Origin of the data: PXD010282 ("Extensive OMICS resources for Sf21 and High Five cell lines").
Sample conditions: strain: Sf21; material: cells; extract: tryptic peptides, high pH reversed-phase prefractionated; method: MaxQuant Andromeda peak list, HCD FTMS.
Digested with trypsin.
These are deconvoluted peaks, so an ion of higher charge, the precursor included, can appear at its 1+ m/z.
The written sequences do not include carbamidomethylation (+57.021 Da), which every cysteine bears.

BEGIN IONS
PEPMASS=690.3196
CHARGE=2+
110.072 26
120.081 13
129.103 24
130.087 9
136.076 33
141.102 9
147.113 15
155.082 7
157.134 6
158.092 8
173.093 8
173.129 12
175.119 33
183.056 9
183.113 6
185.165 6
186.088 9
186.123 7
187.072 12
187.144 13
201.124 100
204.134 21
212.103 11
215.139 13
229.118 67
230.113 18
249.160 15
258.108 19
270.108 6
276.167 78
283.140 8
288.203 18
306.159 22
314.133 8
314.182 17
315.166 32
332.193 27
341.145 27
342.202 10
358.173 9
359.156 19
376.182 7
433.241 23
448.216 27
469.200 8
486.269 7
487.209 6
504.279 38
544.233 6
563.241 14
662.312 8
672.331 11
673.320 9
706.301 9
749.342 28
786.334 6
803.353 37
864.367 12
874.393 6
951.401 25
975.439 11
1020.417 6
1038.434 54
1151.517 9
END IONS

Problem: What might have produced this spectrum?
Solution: {"DLLSSDSVDGDTR": "confident, 99%"}

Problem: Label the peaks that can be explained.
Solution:
y1-NH3	158.092
y1	175.119
a2	201.124
b2	229.118
y2	276.167
b3	342.202
internal SVDG	359.156
y4	448.216
y5	563.241
y6	662.312
y7	749.342
y8	864.367
y9	951.401
y10-H2O	1020.417
y10	1038.434
y11	1151.517

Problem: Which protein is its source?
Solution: SFRICE_004479 (SFRICE_004479, A0A2H1VAC5, Spodoptera frugiperda), residues 199 to 211 (other genes whose proteins hold it: 1).

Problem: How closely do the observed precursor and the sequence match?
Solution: Calculation gives m/z 690.3179, hence an error of +2.5 ppm.

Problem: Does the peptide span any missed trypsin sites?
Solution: The peptide contains none.